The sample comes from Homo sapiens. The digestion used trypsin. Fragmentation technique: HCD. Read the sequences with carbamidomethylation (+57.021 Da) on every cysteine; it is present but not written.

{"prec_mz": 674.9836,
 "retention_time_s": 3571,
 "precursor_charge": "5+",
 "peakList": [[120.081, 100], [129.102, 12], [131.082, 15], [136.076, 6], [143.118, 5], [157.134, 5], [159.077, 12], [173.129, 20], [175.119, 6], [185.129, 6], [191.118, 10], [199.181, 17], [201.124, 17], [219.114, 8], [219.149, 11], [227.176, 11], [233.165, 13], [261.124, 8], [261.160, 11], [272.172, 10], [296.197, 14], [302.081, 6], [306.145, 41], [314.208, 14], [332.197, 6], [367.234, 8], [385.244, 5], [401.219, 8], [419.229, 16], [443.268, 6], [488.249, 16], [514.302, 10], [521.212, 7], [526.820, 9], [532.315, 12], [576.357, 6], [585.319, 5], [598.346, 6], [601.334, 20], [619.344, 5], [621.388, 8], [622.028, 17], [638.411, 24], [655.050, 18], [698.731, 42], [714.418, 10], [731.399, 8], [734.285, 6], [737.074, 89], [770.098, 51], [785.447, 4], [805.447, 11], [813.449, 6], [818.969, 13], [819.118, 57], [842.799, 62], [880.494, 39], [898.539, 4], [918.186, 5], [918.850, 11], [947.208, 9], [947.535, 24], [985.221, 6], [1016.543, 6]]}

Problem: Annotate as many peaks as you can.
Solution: 120.081: imm F | 131.082: a2 | 157.134: int. LA-CO | 159.077: b2 | 173.129: int. LS-CO | 175.119: y1 | 185.129: int. LA | 191.118: int. AF-CO | 199.181: int. LL-CO | 201.124: int. LS | 219.114: int. AF | 227.176: int. LL | 233.165: int. FL-CO | 261.160: int. FL | 272.172: y2 | 296.197: int. LLS-H2O | 306.145: b3 | 314.208: int. LLS | 332.197: int. AFL | 385.244: int. SILA | 401.219: b4-H2O | 419.229: b4 | 514.302: b5-H2O | 526.820: y9++ | 532.315: b5 | 576.357: y10++ | 598.346: y16+++ | 601.334: b6-H2O | 619.344: b6 | 621.388: y5-NH3 | 622.028: y17+++ | 638.411: y5 | 655.050: y18+++ | 698.731: y19+++ | 714.418: b7-H2O | 737.074: y20+++ | 770.098: y21+++ | 818.969: y15++ | 819.118: y22+++ | 842.799: y23+++ | 880.494: y24+++ | 898.539: b9-H2O | 918.186: y25+++ | 947.208: y26+++ | 947.535: y26+++ iso1 | 1016.543: b19-H2O++

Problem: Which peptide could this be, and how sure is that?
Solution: SAFLLSILAFVDMVARPSMGLVANTKPIRPR (prob. 99%)

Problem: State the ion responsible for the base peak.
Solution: The identity of the m/z 120.081 peak is imm F: the immonium ion of phenylalanine.

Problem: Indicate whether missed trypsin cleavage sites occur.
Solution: No.

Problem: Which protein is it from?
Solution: Monocarboxylate transporter 1 (SLC16A1, P53985), residues 298 to 328.

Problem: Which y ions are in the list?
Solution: y1, y2, y5, y9, y10, y15, y16, y17, y18, y19, y20, y21, y22, y23, y24, y25 and y26.